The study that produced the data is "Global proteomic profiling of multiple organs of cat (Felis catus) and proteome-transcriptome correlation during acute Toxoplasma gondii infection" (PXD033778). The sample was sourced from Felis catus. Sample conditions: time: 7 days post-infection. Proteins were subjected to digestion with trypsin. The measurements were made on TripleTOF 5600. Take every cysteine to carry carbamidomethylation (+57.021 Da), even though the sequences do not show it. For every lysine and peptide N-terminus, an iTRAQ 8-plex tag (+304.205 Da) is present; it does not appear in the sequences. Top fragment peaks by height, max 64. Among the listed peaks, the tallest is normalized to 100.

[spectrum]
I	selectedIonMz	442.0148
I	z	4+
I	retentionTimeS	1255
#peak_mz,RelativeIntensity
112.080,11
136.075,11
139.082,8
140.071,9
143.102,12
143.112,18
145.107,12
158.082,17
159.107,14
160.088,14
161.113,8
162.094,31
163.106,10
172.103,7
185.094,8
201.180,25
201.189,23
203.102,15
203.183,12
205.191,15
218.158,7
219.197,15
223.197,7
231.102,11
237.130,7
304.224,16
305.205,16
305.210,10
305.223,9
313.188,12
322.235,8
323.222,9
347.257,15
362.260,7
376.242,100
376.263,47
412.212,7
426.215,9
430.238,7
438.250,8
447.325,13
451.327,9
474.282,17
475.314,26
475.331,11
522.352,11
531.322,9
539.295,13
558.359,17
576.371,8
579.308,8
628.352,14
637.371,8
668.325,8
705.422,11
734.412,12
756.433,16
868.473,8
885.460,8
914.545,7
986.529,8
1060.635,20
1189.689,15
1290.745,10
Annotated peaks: 451.327 y1; 522.352 y2; 637.371 y3; 474.282 y6 2+; 1060.635 y7; 1189.689 y8; 1290.745 y9; 475.314 b2; 576.371 b3; 705.422 b4; 558.359 b3-H2O; 447.325 a2
Best candidate: AVTELGRPDAK, probability 99%
Mods: only the fixed ones
Molecular formula: C63[13C]14H133N21[15N]2O23
Monoisotopic mass: 1764.0355 Da
Precursor error: -3.1 ppm
Bond coverage: 7 of 10
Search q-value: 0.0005
Neutral mass: 1764.030 Da